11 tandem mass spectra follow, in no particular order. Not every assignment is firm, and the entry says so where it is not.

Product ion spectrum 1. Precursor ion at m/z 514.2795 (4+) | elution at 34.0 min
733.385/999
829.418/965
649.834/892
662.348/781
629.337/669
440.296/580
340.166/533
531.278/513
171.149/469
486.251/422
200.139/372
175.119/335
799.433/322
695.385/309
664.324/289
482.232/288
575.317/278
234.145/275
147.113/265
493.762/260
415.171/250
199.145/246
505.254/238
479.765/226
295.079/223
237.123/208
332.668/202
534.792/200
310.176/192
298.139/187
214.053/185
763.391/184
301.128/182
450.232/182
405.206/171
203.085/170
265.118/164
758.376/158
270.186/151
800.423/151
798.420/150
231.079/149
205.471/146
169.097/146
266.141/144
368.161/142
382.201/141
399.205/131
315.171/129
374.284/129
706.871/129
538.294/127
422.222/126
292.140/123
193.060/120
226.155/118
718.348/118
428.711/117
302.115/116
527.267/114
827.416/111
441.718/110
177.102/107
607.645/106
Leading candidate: LRPEAQPH(cam)PSAGPKPAESK
Est. probability: 40%
Could also be: other [60%]
Ions assigned: 147.113 [y1], 234.145 [y2], 531.278 [y5], 266.141 [y5(2+)], 534.792 [y11(2+)], 695.385 [b6], 493.762 [b8(2+)], 649.834 [b12(2+)], 175.119 [b3-H2O(2+)]

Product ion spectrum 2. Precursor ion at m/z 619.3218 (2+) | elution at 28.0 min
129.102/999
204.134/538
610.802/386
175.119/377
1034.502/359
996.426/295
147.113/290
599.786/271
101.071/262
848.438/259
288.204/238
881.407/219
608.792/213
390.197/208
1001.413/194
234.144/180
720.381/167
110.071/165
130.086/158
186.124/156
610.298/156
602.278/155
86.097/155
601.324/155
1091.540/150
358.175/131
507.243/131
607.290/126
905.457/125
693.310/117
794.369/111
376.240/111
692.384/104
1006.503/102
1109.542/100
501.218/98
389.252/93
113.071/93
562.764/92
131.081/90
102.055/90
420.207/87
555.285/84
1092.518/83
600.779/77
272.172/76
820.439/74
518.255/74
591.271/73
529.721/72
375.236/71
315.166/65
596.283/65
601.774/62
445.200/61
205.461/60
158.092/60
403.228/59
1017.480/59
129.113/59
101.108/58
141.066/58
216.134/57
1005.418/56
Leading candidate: RPD(-h2o)QQLQGEGK
Est. probability: 80%
Could also be: other [20%]
Ions assigned: 147.113 [y1], 204.134 [y2], 390.197 [y4], 518.255 [y5], 607.290 [b5], 720.381 [b6], 848.438 [b7], 905.457 [b8], 1034.502 [b9], 1091.540 [b10], 129.102 [y1-H2O], 130.086 [y1-NH3], 186.124 [y2-H2O], 315.166 [y3-H2O], 1017.480 [b9-NH3], 129.113 [a1], 692.384 [a6], 820.439 [a7], 1006.503 [a9], 610.802 [parent-NH3(2+)], 86.097 [Imm-L/I], 101.071 [Imm-Q], 101.108 [Imm-K], 102.055 [Imm-E]

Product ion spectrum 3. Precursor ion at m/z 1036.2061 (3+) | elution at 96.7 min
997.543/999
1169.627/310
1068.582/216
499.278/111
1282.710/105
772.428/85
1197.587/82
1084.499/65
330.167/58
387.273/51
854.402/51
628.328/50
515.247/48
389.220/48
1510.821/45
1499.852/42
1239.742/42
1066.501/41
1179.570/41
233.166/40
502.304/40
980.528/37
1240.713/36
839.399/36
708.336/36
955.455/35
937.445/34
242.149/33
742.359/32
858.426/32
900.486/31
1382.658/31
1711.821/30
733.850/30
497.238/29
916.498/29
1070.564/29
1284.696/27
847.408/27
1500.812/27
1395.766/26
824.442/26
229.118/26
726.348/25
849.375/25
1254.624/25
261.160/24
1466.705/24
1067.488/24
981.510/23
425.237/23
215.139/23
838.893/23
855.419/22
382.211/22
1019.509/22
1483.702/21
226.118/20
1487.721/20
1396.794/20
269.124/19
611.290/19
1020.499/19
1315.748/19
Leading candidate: FLQSSYQTEIGQTLDLLTAPQGNVDLVR
Est. probability: 99%
Explained intensity: 77%
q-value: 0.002
From protein: Farnesyl pyrophosphate synthase (FDPS, P14324)
Position in protein: 226-253
Species: Homo sapiens
Ions assigned: 387.273 [y3], 502.304 [y4], 772.428 [y7], 900.486 [y8], 997.543 [y9], 499.278 [y9(2+)], 1068.582 [y10], 1169.627 [y11], 1282.710 [y12], 1510.821 [y14], 261.160 [b2], 389.220 [b3], 726.348 [b6], 854.402 [b7], 955.455 [b8], 1084.499 [b9], 1197.587 [b10], 1382.658 [b12], 1483.702 [b13], 1711.821 [b15], 980.528 [y9-NH3], 708.336 [b6-H2O], 937.445 [b8-H2O], 1066.501 [b9-H2O], 1067.488 [b9-NH3], 1179.570 [b10-H2O], 1466.705 [b13-NH3], 233.166 [a2], 215.139 [internal TL], 226.118 [internal PQ], 229.118 [internal LD], 242.149 [internal LQ], 330.167 [internal TLD]

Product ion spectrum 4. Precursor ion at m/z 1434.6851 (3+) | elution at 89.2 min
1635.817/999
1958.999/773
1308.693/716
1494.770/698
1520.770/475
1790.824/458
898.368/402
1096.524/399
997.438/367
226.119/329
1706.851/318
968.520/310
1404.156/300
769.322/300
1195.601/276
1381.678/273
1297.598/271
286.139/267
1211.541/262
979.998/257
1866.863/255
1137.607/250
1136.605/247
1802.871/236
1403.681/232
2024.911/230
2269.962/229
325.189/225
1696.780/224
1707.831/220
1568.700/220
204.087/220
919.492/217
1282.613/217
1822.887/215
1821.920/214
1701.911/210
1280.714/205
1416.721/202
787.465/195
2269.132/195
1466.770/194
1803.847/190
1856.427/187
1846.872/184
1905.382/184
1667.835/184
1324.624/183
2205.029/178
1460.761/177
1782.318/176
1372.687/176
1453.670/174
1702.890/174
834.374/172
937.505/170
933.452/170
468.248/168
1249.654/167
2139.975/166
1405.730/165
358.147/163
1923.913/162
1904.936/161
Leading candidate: ADPGRQESLQAEVIPDPMEGEQTWPTEEELSEAKDFLK picked at isotope +2
Est. probability: 55%
Could also be: other [45%]
Ions assigned: 937.505 [y8], 1308.693 [y11], 1635.817 [y14], 1821.920 [y15], 1297.598 [y22(2+)], 1403.681 [y24(2+)], 1282.613 [b12], 1381.678 [b13], 1494.770 [b14], 1706.851 [b16], 919.492 [y8-H2O], 1520.770 [y13-H2O], 1904.936 [y16-H2O], 1324.624 [b24-NH3(2+)], 1466.770 [a14], 358.147 [internal PME]

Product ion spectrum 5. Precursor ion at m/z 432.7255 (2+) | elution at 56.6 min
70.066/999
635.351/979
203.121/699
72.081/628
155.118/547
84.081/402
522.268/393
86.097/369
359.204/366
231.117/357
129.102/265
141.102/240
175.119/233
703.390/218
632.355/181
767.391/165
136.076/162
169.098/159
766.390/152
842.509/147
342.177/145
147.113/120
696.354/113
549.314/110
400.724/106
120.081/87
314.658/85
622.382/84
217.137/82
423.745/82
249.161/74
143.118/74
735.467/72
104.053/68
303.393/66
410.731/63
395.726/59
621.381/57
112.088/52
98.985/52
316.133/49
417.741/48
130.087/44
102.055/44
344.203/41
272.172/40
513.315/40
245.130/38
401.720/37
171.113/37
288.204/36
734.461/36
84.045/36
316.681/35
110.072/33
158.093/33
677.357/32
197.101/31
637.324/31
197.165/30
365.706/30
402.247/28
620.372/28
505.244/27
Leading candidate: PAM(ox)FNIR
Est. probability: 90%
Explained intensity: 32%
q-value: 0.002
From protein: Small ribosomal subunit protein eS1 (RPS3A, P61247)
Position in protein: 36-42
Species: Homo sapiens
Ions assigned: 175.119 [y1], 288.204 [y2], 402.247 [y3], 549.314 [y4], 696.354 [y5], 767.391 [y6], 169.098 [b2], 316.133 [b3], 158.093 [y1-NH3], 632.355 [y5-CH4SO], 703.390 [y6-CH4SO], 141.102 [a2], 400.724 [parent-CH4SO(2+)], 70.066 [Imm-P], 86.097 [Imm-L/I], 104.053 [Imm-M], 112.088 [Imm-R-NH3], 120.081 [Imm-F]

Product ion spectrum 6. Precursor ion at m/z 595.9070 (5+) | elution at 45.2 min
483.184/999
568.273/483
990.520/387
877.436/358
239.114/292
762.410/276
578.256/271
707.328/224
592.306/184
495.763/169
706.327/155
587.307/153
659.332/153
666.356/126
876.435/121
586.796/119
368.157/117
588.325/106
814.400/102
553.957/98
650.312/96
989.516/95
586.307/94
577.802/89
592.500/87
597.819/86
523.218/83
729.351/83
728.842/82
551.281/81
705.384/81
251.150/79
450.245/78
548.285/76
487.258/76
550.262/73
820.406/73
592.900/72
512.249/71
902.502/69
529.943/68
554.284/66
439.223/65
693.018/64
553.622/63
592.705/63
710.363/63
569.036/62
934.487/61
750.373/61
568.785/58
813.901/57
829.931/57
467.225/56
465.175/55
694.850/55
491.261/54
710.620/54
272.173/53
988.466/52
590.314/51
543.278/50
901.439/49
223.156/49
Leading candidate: HLQQR(me2)PSGYVHQQAPTYGHGLTSTQR
Est. probability: 35%
Could also be: other [65%]
Ions assigned: 491.261 [y4], 592.306 [y5], 705.384 [y6], 762.410 [y7], 659.332 [y12(2+)], 694.850 [y13(2+)], 251.150 [b2], 548.285 [b9(2+)], 597.819 [b10(2+)], 666.356 [b11(2+)], 487.258 [b12(3+)], 529.943 [b13(3+)], 829.931 [b14(2+)], 553.622 [b14(3+)], 693.018 [b18(3+)], 551.281 [y10-H2O(2+)], 750.373 [y14-NH3(2+)], 813.901 [y15-H2O(2+)], 814.400 [y15-NH3(2+)], 223.156 [a2], 592.500 [parent-NH3(5+)], 553.957 [b14(3+)+i], 592.705 [parent-NH3(5+)+i], 592.900 [parent-NH3(5+)+2i]

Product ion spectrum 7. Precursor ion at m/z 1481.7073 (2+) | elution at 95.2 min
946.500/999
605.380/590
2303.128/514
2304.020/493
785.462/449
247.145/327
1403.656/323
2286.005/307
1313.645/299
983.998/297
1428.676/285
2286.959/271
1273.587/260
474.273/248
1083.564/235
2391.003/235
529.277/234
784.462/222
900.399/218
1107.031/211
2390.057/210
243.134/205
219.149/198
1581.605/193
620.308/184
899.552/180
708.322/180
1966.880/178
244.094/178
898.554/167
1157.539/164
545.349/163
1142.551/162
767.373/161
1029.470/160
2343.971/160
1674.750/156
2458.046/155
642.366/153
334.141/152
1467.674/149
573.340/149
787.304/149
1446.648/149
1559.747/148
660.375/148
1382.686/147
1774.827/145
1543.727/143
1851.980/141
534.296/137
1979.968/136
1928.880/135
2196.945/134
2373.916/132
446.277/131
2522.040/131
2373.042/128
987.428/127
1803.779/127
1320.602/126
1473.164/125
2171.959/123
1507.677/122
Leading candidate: VFVGGLSPDTSEEQIKEYFGAFGEIEN
Est. probability: 90%
Explained intensity: 26%
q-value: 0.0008
From protein: Heterogeneous nuclear ribonucleoprotein D-like (HNRNPDL, O14979)
Position in protein: 235-261
Species: Homo sapiens
Ions assigned: 708.322 [y6], 1403.656 [y12], 2390.057 [y21], 247.145 [b2], 573.340 [b6], 660.375 [b7], 1446.648 [b14], 1559.747 [b15], 1979.968 [b18], 244.094 [y2-H2O], 2286.005 [y20-NH3], 2373.042 [y21-NH3], 642.366 [b7-H2O], 1428.676 [b14-H2O], 219.149 [a2], 545.349 [a6], 1473.164 [parent-NH3(2+)], 334.141 [internal FGE], 534.296 [internal IKEY]

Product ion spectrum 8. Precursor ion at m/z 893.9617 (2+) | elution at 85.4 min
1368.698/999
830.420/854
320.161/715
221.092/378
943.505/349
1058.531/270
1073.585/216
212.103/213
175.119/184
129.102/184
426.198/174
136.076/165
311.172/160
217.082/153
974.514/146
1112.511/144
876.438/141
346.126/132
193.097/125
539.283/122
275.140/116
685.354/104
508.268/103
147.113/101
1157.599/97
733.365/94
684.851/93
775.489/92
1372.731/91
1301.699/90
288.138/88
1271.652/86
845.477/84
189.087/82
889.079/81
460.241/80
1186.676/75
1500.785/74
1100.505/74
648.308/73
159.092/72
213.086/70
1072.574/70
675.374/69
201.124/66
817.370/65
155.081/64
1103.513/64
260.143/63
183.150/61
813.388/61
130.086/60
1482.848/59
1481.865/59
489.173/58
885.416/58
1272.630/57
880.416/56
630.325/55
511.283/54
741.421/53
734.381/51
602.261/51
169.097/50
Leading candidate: GYVVPNVDLPPLC(pam)SSR
Est. probability: 70%
Could also be: other [30%]
Ions assigned: 175.119 [y1], 733.365 [y6], 830.420 [y7], 943.505 [y8], 1058.531 [y9], 1157.599 [y10], 1271.652 [y11], 1368.698 [y12], 684.851 [y12(2+)], 734.381 [y13(2+)], 221.092 [b2], 320.161 [b3], 630.325 [b6], 813.388 [y7-NH3], 193.097 [a2], 212.103 [internal PN], 260.143 [internal LC(pam)-CO], 288.138 [internal LC(pam)], 311.172 [internal VPN], 426.198 [internal PNVD], 539.283 [internal PNVDL], 136.076 [Imm-Y], 685.354 [y12(2+)+i]

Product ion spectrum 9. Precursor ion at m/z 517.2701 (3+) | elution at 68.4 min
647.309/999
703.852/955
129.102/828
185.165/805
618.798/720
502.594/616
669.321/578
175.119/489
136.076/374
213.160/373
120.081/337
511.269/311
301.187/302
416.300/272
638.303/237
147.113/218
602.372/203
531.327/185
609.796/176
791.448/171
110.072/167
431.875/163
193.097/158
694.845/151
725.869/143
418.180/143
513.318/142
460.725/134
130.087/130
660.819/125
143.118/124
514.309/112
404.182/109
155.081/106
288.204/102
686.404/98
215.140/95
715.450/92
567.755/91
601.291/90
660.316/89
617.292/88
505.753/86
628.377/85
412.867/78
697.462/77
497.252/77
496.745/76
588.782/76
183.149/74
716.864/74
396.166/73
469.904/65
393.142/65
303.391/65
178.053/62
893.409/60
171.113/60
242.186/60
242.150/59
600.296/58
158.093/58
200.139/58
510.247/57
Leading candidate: VLTPEEQLADKLR + a calcium ion in place of two protons (+37.947 Da) (site open)
Est. probability: 90%
From protein: Eukaryotic translation initiation factor 3 subunit J (EIF3J, O75822)
Position in protein: 107-119
Species: Homo sapiens
Ions assigned: 175.119 [y1], 288.204 [y2], 416.300 [y3], 531.327 [y4], 602.372 [y5], 715.450 [y6], 505.753 [y8(2+)], 618.798 [y10(2+)], 412.867 [y10(3+)], 669.321 [y11(2+)], 725.869 [y12(2+)], 213.160 [b2], 158.093 [y1-NH3], 200.139 [y3-NH3(2+)], 513.318 [y4-H2O], 496.745 [y8-H2O(2+)], 609.796 [y10-H2O(2+)], 660.316 [y11-H2O(2+)], 660.819 [y11-NH3(2+)], 716.864 [y12-H2O(2+)], 185.165 [a2], 511.269 [parent-H2O(3+)]

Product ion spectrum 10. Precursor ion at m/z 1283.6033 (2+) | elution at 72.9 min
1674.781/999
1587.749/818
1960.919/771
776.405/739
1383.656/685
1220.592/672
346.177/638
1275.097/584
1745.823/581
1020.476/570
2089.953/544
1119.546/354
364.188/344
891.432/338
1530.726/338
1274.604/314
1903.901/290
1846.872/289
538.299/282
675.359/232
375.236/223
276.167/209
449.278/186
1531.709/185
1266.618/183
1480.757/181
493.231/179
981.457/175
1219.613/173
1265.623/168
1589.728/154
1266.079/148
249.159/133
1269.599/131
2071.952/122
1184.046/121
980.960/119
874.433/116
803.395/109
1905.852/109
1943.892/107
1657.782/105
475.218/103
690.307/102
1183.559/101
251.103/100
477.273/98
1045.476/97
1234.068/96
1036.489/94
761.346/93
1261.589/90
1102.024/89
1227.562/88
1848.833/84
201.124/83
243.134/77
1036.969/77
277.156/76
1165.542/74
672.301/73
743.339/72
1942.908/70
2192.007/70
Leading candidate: ISYIEGGTASGFYTVEDTHYVTR
Est. probability: 99%
Explained intensity: 85%
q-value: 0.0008
From protein: Protein flightless-1 homolog (FLII, Q13045)
Position in protein: 598-620
Species: Homo sapiens
Ions assigned: 276.167 [y2], 375.236 [y3], 538.299 [y4], 675.359 [y5], 776.405 [y6], 891.432 [y7], 1020.476 [y8], 1119.546 [y9], 1220.592 [y10], 1383.656 [y11], 1530.726 [y12], 1587.749 [y13], 1674.781 [y14], 1745.823 [y15], 1846.872 [y16], 1903.901 [y17], 1960.919 [y18], 980.960 [y18(2+)], 2089.953 [y19], 1045.476 [y19(2+)], 1102.024 [y20(2+)], 201.124 [b2], 364.188 [b3], 477.273 [b4], 1036.489 [b11], 1183.559 [b12], 2192.007 [b20], 1942.908 [y18-H2O], 1943.892 [y18-NH3], 2071.952 [y19-H2O], 1036.969 [y19-NH3(2+)], 346.177 [b3-H2O], 803.395 [b8-H2O], 874.433 [b9-H2O], 1165.542 [b12-H2O], 1657.782 [b16-H2O], 449.278 [a4], 1274.604 [parent-H2O(2+)], 1275.097 [parent-NH3(2+)], 243.134 [internal IE], 249.159 [internal YI-CO], 251.103 [internal SY], 277.156 [internal YI], 493.231 [internal SYIE], 981.457 [y18(2+)+i]

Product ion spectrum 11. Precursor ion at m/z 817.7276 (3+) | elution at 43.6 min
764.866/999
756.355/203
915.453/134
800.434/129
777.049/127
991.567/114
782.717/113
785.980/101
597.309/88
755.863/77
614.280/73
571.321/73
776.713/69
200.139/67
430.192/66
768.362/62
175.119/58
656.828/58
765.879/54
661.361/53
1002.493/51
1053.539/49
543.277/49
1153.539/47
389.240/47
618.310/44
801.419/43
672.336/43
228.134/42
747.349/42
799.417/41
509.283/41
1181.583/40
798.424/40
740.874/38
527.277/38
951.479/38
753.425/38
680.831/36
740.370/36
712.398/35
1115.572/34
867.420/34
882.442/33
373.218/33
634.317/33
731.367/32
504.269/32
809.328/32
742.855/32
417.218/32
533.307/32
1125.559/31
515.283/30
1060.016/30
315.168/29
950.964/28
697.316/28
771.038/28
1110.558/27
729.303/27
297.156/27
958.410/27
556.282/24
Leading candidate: no peptide assigned

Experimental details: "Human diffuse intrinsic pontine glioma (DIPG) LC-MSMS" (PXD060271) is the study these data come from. Sample source (organism): Homo sapiens. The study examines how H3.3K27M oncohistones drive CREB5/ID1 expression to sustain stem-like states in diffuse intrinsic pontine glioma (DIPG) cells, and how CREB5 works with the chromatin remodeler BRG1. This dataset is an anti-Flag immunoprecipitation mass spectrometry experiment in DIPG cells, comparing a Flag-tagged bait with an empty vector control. Protein digestion was performed with trypsin. The measurements used Q Exactive HF as the mass spectrometer and HCD for fragmentation.